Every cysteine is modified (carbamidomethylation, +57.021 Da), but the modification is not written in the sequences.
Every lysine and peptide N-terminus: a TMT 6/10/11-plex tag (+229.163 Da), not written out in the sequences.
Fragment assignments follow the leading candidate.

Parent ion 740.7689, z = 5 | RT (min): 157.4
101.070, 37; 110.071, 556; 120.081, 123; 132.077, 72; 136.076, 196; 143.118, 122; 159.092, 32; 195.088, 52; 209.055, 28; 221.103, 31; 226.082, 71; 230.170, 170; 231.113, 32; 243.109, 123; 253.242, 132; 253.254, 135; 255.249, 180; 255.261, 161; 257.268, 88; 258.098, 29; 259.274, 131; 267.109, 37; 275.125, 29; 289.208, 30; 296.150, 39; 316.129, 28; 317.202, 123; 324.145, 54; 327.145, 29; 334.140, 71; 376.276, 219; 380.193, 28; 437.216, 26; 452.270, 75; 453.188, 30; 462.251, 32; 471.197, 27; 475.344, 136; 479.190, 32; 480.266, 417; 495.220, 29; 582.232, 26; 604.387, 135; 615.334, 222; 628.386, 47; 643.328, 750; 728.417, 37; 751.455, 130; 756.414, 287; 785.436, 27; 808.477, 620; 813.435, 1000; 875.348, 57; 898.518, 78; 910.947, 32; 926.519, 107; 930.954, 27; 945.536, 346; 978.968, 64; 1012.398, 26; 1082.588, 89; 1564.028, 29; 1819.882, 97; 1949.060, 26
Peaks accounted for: y1 +K 376.28, y2 +V 475.34, y3 +Q(+0.98) 604.39, y4 +F 751.46, y5 +G 808.48, y6 +H 945.54, y7 +H 1082.59, y12 1819.88, y13^2 +H 978.97, b1 +S 317.20, b2 +Y 480.27, b3 +Y 643.33, b4 +L 756.41, b5 +G 813.44, b6 +I 926.52, b2-18 462.25, a1 289.21, a2 452.27, a3 615.33, a4 728.42, a5 785.44, a6 898.52, HG internal 195.09, NQ internal 243.11, EH internal 267.11, HH internal 275.13, HW-28 internal 296.15, WE internal 316.13, HW internal 324.15, FAD internal 334.14, LEH internal 380.19, EHW internal 453.19, HGFQ(+0.98) internal 471.20, WEY internal 479.19, DLEH internal 495.22, EHWE internal 582.23, Q immonium 101.07, H immonium 110.07, F immonium 120.08, Y immonium 136.08, W immonium 159.09, intact tag 230.17
Peptide candidates:
  SYYLGINQFADLEHWEYMQHHGFQ(+0.98)VK | high
Modified residues: deamidation on Q24; Elemental formula: C167[13C]8H245N39[15N]2O46S; Theoretical neutral mass: 3698.8022 Da; Error: +1.6 ppm; Intensity explained: 82%; Bond coverage: 15 of 25; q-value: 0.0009; Observed mass: 3698.808 Da; Order not shown by the fragments: N7-E13, W15-Q19

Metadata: In terms of species, the sample is from Mytilus galloprovincialis. The sample: material: oocytes; multiplexed conditions: seawater control, DMSO 1.5 M, ethylene glycol 1.5 M, each cryoprotectant with flash freezing or monitored slow freezing; fraction: 6. Enzymatic digestion was performed using trypsin. Instrument | LTQ Orbitrap Elite.